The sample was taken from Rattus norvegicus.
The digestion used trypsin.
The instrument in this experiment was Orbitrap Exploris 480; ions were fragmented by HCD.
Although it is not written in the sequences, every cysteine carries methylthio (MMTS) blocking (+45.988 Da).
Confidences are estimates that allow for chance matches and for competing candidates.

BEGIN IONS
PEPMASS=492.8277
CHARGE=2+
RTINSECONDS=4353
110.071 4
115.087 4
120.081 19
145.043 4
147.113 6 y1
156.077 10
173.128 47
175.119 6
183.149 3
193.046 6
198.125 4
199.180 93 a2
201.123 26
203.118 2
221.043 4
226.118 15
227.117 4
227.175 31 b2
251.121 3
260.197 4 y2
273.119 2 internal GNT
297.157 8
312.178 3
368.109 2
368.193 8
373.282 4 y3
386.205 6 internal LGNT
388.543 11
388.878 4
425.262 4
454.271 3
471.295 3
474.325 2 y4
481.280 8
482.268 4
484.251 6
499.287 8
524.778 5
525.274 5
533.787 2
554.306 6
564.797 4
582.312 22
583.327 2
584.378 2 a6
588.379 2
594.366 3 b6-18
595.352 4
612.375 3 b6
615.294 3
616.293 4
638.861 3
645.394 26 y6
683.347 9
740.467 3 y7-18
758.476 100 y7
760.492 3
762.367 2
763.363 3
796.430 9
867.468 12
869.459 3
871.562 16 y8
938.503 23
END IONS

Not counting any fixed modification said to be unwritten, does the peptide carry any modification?
No modification to report.

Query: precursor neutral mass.
Taking the proton mass 1.00728 off the m/z and then multiplying by 2 gives 983.641 Da.

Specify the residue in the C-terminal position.
Residue: lysine (K).

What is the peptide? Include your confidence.
  IILGNTLLK	0.99

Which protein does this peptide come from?
Arylacetamide deacetylase (Aadac, Q9QZH8), residues 32 to 40.

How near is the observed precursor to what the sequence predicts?
Theory gives m/z 492.8262; the error is then +3.0 ppm.

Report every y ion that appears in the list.
y1, y2, y3, y4, y6, y7 and y8.

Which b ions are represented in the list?
b2 and b6.